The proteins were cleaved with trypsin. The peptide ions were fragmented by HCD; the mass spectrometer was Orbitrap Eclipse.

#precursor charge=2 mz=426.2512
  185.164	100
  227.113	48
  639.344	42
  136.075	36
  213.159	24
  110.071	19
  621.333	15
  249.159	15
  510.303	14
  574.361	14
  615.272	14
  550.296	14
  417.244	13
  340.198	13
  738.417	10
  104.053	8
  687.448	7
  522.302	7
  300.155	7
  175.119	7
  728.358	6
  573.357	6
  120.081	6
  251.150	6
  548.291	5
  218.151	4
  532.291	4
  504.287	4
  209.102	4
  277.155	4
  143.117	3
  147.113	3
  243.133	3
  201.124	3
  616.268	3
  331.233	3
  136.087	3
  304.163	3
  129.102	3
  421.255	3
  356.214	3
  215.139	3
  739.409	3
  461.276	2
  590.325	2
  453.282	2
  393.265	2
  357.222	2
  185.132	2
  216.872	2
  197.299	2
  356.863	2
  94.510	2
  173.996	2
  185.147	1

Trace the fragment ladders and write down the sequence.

A precursor at m/z 426.2512 with charge 2+ means a neutral mass of 850.488 Da.

y ladder as read from the C-terminus, with water plus a proton (19.018) as the base:
y2 227.113: +208.095 = a gap (could be A + H, in either order)
y3 340.198: +113.085 = L/I
y4 453.282: +113.084 = L/I
y5 510.303: +57.021 = G
y6 639.344: +129.041 = E
y7 738.417: +99.073 = V
The whole peptide (MH+) lies 113.08 above the last y ion, matching L/I

These steps get as far as LVEGLL[gap 208.095], leaving the gaps open. Each L may be isoleucine.

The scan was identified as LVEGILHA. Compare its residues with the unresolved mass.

208.095 = HA (calculated 208.096)
Whole peptide: calculated 850.491 Da, measured 850.488.

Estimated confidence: 99%
Annotated peaks: 110.07 imm(H), 185.16 a2, 209.10 y2-H2O, 213.16 b2, 227.11 y2, 251.15 int(LH), 300.16 int(EGI), 340.20 y3, 417.24 precursor-H2O^2+, 421.26 int(GILH), 453.28 y4, 510.30 y5, 621.33 y6-H2O, 639.34 y6, 738.42 y7